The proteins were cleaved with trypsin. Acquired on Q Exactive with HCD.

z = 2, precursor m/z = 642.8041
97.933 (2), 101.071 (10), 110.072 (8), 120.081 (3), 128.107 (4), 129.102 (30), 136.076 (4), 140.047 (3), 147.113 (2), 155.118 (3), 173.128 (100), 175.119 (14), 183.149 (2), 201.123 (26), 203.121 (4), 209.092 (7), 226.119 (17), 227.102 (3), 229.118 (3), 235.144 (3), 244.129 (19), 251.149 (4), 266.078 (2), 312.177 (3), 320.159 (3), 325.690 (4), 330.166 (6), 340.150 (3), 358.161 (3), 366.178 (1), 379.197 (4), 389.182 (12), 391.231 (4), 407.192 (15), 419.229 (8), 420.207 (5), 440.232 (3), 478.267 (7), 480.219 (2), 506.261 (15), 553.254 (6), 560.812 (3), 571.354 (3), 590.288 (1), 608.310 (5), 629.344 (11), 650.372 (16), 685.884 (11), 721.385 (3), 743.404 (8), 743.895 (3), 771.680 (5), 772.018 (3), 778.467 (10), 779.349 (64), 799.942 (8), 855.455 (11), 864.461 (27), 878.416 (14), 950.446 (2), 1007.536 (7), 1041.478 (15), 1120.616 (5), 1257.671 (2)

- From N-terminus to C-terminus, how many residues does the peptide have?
  It contains 10 residues.

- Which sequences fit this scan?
    DKYVPEFAC(cam)R (0.99)

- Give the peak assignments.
  120.081	immonium F
136.076	immonium Y
175.119	y1
226.119	b2-H2O
227.102	b2-NH3
244.129	b2
379.197	a3
389.182	b3-H2O
391.231	internal-KYV
407.192	b3
478.267	a4
506.261	b4
553.254	y4
779.349	y6
878.416	y7
1041.478	y8

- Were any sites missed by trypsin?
  Yes; the enzyme missed 1, after K2.